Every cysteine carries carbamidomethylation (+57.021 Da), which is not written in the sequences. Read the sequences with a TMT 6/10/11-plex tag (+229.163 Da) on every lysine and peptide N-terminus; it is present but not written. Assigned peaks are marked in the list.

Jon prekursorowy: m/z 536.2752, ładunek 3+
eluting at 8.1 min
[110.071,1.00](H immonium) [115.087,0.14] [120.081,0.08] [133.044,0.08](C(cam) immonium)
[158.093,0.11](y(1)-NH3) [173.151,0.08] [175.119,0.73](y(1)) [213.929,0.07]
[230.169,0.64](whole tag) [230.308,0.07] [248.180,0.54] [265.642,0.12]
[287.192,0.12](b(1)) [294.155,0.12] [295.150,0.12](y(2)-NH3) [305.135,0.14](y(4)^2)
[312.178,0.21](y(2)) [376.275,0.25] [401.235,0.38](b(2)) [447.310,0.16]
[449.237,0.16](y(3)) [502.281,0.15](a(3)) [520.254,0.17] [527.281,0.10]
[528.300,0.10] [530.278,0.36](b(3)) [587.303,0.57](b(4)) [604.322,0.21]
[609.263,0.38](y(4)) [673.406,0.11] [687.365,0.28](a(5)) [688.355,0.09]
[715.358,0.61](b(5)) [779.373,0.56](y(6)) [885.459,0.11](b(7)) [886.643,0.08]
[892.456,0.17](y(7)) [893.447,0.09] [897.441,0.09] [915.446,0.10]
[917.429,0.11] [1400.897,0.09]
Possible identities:
1) GNEGQLGLCHHR (confident)
Modified residues: only the fixed ones
Monoisotopic mass: 1605.7997 Da
Precursor error: +2.5 ppm
Intensity explained: 70%
Bond coverage: 11 of 11
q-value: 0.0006
Protein match: Soluble scavenger receptor cysteine-rich domain-containing protein SSC5D (SSC5D, A1L4H1)
Protein's organism: Homo sapiens
Order taken from the database: none

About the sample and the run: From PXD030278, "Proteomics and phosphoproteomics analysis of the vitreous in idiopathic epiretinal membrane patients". Derived from Homo sapiens. The study characterizes the vitreous proteome and phosphoproteome of patients with idiopathic epiretinal membrane, compared with patients with idiopathic macular hole as controls, to find fibrosis-related biomarkers and therapeutic targets. Samples were TMT-labelled and pooled, with parallel reaction monitoring used for verification. Sample details: material: vitreous humor. Protease used: trypsin. These are HCD spectra acquired on Orbitrap Exploris 480.